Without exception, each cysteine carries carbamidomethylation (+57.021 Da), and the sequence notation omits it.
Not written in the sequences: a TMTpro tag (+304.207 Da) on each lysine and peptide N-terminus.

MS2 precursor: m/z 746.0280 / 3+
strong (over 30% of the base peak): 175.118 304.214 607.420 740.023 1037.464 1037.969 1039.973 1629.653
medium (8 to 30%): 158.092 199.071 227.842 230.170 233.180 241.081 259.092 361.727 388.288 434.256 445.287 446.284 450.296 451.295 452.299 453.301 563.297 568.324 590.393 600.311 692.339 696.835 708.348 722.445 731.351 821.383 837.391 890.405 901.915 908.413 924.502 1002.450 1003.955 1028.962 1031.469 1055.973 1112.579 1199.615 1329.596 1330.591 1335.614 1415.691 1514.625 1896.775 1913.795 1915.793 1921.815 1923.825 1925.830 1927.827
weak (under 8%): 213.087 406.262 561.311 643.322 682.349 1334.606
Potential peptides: {"EEEESESSTSDDKR": "99%"}
Molecular formula: C77[13C]14H148N20[15N]4O40 | Mass error: -0.6 ppm | Backbone bonds with an ion: 11 of 13 | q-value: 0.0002 | Protein: Transcription termination factor 4, mitochondrial (MTERF4, Q7Z6M4) | Species: Homo sapiens | Precursor neutral mass: 2235.062 Da | Stretches of unproven order: S8-T9, S10-D11
Peak identities: [(158.092, "y1-NH3+"), (175.118, "y1+"), (241.081, "int(EE-H2O)"), (259.092, "int(EE)"), (304.214, "y2++"), (361.727, "y3++"), (406.262, "a1+"), (434.256, "b1+"), (563.297, "b2+"), (590.393, "y2-NH3+"), (600.311, "y8++"), (607.420, "y2+"), (692.339, "b3+"), (708.348, "y10++"), (722.445, "y3+"), (740.023, "parent-H2O+++"), (821.383, "b4+"), (837.391, "y12++"), (890.405, "b5-H2O+"), (901.915, "y13++"), (908.413, "b5+"), (924.502, "y5+"), (1037.464, "b6+"), (1112.579, "y7+"), (1199.615, "y8+"), (1415.691, "y10+"), (1514.625, "b11+"), (1629.653, "b12+")]

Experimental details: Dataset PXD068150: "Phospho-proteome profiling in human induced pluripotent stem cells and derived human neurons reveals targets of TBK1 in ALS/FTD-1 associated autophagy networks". The biological material was derived from Homo sapiens. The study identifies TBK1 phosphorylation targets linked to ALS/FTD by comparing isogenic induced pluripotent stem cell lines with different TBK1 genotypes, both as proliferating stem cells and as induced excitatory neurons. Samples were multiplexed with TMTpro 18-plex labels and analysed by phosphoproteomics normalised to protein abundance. Proteins were proteolysed with trypsin. The method of fragmentation was HCD.